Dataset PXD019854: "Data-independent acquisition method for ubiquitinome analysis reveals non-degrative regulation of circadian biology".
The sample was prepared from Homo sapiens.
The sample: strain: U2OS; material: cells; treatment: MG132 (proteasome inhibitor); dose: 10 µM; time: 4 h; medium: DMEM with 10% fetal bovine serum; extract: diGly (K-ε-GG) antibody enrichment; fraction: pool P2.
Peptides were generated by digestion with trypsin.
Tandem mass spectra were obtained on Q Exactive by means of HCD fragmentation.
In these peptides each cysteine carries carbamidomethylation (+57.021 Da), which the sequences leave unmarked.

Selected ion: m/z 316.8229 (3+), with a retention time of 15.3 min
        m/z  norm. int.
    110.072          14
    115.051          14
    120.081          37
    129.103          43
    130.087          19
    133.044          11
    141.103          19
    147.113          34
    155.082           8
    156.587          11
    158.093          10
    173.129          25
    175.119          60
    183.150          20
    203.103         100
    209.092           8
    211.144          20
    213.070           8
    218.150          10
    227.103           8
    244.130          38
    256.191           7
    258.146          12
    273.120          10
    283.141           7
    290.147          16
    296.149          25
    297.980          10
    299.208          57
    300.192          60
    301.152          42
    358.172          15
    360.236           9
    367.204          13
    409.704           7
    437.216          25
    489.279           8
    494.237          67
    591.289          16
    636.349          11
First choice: K(gg)DPGFDR
Reliability: secure
Alternative assignments: none found
Formula: C40H61N13O14 | Calculated monoisotopic mass: 947.4461 Da | Intensity explained: 30% | Bond coverage: 5 of 6 | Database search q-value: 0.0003 | Source protein: Phosphatidylinositol 4-kinase type 2-alpha (PI4K2A, Q9BTU6) | Residues: 407-413 | Precursor neutral mass: 947.447 Da | Order not shown by the fragments: K1-D2
What each peak is:
m/z 175.119: y1
m/z 290.147: y2
m/z 437.216: y3
m/z 494.237: y4
m/z 591.289: y5
m/z 296.149: y5^2+
m/z 358.172: b2
m/z 158.093: y1-NH3
m/z 273.120: y2-NH3
m/z 120.081: immonium F